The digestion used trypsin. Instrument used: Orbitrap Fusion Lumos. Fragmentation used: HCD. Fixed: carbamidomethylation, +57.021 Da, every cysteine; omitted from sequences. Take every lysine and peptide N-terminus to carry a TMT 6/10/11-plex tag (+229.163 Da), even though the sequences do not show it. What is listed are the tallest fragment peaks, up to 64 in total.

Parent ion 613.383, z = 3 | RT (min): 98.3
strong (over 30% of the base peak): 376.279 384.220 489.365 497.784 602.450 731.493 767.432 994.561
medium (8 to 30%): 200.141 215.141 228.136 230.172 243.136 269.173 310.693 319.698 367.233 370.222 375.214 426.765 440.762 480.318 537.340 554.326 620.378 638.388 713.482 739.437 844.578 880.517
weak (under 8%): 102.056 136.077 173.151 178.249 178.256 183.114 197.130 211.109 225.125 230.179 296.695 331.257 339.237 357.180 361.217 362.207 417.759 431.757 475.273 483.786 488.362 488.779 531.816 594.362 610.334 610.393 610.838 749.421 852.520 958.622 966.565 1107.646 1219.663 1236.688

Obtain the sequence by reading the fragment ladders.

Converting the precursor at m/z 613.383 (3+) to neutral mass gives 1837.127 Da.

y ions in order from the C-terminus, measured from water plus a proton (19.018):
y1 376.279: +357.261 = K(+229.16)
y2 489.365: +113.086 = L/I
y3 602.450: +113.085 = L/I
y4 731.493: +129.043 = E
y5 844.578: +113.085 = L/I
y6 958.622: +114.044 = N
Whole peptide (MH+) minus the last y ion: 879.51 = residues left unassigned

Starting from a proton (1.007), the b series reads from the N-terminus:
b1 367.233: +366.226 = H with the terminal +229.16
b2 480.318: +113.085 = L/I
b3 537.340: +57.022 = G
b4 638.388: +101.048 = T
b5 767.432: +129.044 = E
b6 880.517: +113.085 = L/I
b7 994.561: +114.044 = N
b8 1107.646: +113.085 = L/I
b9 1236.688: +129.042 = E
Taking water and the last b ion from MH+ leaves 583.44 = residues left unassigned

Spectrum assigned to HLGTELNLEILK (calc. 1837.108 Da). These steps cannot tell L from I.

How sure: high, 99%
Peaks accounted for:
y1: 376.279
y2: 489.365
y3: 602.450
y4: 731.493
y5: 844.578
y6: 958.622
b1: 367.233
b2: 480.318
b3: 537.340
b3++: 269.173
b4: 638.388
b4++: 319.698
b5: 767.432
b5++: 384.220
b6: 880.517
b6++: 440.762
b7: 994.561
b7++: 497.784
b8: 1107.646
b8++: 554.326
b9: 1236.688
y4-H2O: 713.482
b4-H2O: 620.378
b4-H2O++: 310.693
b5-H2O: 749.421
b5-H2O++: 375.214
b6-H2O++: 431.757
b7-H2O++: 488.779
b9-NH3: 1219.663
b9-NH3++: 610.334
a1: 339.237
a4: 610.393
a5: 739.437
a6: 852.520
a7: 966.565
LN-CO internal: 200.141
EL-CO internal: 215.141
EL-H2O internal: 225.125
LN internal: 228.136
EL internal: 243.136
ELN internal: 357.180
Imm-E: 102.056
whole tag: 230.172
b9-NH3++ 13C: 610.838